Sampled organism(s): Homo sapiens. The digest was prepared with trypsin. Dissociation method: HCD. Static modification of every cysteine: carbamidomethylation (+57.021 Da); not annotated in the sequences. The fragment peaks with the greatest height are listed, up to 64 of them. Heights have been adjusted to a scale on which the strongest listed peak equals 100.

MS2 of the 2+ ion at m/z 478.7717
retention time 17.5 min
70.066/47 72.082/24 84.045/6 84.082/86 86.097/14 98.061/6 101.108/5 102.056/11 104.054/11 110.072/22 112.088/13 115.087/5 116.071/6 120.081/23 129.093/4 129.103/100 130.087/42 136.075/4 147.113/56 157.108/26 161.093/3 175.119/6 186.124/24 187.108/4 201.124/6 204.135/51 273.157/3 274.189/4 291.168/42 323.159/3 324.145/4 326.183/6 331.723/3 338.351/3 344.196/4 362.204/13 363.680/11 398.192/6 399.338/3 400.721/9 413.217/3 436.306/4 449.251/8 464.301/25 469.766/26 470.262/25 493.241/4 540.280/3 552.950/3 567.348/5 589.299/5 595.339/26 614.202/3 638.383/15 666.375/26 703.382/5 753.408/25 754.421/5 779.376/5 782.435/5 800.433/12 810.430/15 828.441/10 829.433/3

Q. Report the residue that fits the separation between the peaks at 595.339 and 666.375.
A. Measured gap 71.036 versus residue mass 71.037: a match to alanine (A).

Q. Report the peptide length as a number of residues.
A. The peptide is 9 residues long.

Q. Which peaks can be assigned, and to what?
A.
147.113 → y1
204.135 → y2
291.168 → y3
362.204 → y4
493.241 → y5
703.382 → y7
800.433 → y8
400.721 → y8++
464.301 → b4
595.339 → b5
666.375 → b6
753.408 → b7
810.430 → b8
129.103 → y1-H2O
130.087 → y1-NH3
186.124 → y2-H2O
187.108 → y2-NH3
273.157 → y3-H2O
344.196 → y4-H2O
589.299 → y6-NH3
436.306 → a4
567.348 → a5
638.383 → a6
782.435 → a8
469.766 → parent-H2O++
470.262 → parent-NH3++
70.066 → Imm-P
84.082 → Imm-K-NH3
86.097 → Imm-L/I
101.108 → Imm-K
104.054 → Imm-M
112.088 → Imm-R-NH3

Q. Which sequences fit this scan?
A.
* RPPLMASGK (99%)